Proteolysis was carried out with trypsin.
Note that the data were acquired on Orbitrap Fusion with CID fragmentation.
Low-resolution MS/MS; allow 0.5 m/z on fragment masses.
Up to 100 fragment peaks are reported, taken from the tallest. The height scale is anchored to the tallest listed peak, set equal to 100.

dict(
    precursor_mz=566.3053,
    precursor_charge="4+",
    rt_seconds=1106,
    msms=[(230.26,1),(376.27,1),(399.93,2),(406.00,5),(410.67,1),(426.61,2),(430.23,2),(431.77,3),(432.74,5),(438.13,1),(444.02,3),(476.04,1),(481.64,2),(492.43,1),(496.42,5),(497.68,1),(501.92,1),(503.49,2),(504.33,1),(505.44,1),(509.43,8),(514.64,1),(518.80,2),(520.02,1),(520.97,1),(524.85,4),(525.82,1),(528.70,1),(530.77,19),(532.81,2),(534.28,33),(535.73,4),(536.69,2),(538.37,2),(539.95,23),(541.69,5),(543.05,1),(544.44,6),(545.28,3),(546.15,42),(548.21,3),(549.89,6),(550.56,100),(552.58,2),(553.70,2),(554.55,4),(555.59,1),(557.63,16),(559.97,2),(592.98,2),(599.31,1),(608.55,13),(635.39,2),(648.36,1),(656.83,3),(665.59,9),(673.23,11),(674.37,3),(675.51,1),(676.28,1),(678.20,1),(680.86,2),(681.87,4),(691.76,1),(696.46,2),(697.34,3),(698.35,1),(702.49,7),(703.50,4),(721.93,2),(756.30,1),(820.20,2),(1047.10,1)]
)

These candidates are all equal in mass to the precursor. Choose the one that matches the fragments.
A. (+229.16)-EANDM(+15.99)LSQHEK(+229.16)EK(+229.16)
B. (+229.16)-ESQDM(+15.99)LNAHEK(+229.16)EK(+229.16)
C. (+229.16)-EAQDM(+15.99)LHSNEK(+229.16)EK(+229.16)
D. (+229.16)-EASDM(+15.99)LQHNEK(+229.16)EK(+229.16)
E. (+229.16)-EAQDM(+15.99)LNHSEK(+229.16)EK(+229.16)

Which one? E, (+229.16)-EAQDM(+15.99)LNHSEK(+229.16)EK(+229.16).

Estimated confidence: confident
Annotation: y5++ (539.95); y9+++ (530.77); y6++ (608.55); b4+ (673.23); y7++ (665.59); y4++ (496.42); b4+ isotope (674.37); y3++ (431.77); y8++ (721.93); b8++ (592.98); b5+ (820.20)